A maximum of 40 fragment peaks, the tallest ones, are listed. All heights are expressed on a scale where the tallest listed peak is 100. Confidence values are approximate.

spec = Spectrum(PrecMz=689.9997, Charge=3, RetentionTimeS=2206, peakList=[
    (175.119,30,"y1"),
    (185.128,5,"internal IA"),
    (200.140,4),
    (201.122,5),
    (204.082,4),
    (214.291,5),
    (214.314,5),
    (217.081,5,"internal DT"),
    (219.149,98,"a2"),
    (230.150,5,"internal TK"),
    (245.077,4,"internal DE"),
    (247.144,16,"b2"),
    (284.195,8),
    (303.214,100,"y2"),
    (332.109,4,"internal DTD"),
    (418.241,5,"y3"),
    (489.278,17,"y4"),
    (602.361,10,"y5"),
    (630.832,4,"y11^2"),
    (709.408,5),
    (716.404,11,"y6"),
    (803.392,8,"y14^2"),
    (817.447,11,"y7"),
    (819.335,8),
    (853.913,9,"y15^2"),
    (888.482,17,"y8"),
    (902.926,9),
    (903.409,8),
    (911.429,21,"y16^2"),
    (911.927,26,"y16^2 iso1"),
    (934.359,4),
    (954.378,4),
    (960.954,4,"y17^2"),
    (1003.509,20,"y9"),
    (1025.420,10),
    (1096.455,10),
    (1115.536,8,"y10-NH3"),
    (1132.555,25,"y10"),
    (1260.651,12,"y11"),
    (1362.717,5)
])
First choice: FVDTDETKEDATNIADKR - 99%
Molecular formula: C86H138N24O35
Calculated monoisotopic mass: 2066.9756 Da
Share of listed intensity explained: 84%
Protein match: 5'-AMP-activated protein kinase subunit beta-1 (DPMN_093875, A0A9D4L4X5)
Neutral mass: 2066.977 Da

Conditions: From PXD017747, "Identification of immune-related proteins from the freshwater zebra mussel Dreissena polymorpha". Source species: Dreissena polymorpha. The digesting enzyme was trypsin. Instrument of acquisition: Q Exactive HF.